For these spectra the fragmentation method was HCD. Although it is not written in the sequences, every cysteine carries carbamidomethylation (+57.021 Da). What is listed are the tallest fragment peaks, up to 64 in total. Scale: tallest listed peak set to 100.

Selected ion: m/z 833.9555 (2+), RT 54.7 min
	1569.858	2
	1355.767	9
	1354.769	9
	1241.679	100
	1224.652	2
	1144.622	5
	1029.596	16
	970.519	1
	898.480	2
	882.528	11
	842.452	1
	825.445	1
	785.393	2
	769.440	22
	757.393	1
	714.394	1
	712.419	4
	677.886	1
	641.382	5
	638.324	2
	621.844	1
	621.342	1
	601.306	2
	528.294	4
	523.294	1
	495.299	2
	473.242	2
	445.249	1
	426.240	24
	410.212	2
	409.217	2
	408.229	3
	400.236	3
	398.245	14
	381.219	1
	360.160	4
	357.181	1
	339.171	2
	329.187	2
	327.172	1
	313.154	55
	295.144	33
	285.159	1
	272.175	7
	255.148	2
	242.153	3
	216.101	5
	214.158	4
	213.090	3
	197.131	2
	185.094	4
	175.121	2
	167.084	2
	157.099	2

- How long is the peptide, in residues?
  Its length is 15 residues.

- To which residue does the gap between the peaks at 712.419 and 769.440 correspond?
  Here the gap is 57.021, a match for glycine (G) with its residue mass of 57.021.

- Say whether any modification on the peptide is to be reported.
  Nope.

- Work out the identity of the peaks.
  a2 = 157.099, b2-H2O = 167.084, y1 = 175.121, b2 = 185.094, PD internal = 213.090, QL-CO internal = 214.158, SQ internal = 216.101, QL internal = 242.153, y2-NH3 = 255.148, y2 = 272.175, a3 = 285.159, b3-H2O = 295.144, b3 = 313.154, SQL internal = 329.187, PDF internal = 360.160, a4 = 398.245, y3 = 400.236, b4-H2O = 408.229, b4-NH3 = 409.217, b4 = 426.240, LPDF internal = 473.242, a5 = 495.299, b5 = 523.294, y4 = 528.294, PDFLGA internal = 601.306, y11(2+) = 621.342, y11(2+) M+1 = 621.844, b6 = 638.324, y5 = 641.382, y12(2+) = 677.886, y6 = 712.419, a7 = 757.393, y7 = 769.440, b7 = 785.393, precursor-NH3(2+) = 825.445, y8 = 882.528, b8 = 898.480, y9 = 1029.596, y10 = 1144.622, y11-NH3 = 1224.652, y11 = 1241.679, y12 = 1354.769, y12 M+1 = 1355.767, y14 = 1569.858

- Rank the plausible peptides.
  PSQLPDFLGALQQPR (confidence 99%)

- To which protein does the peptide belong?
  Interleukin-17 receptor C (IL17RC, Q8NAC3), residues 727 to 741.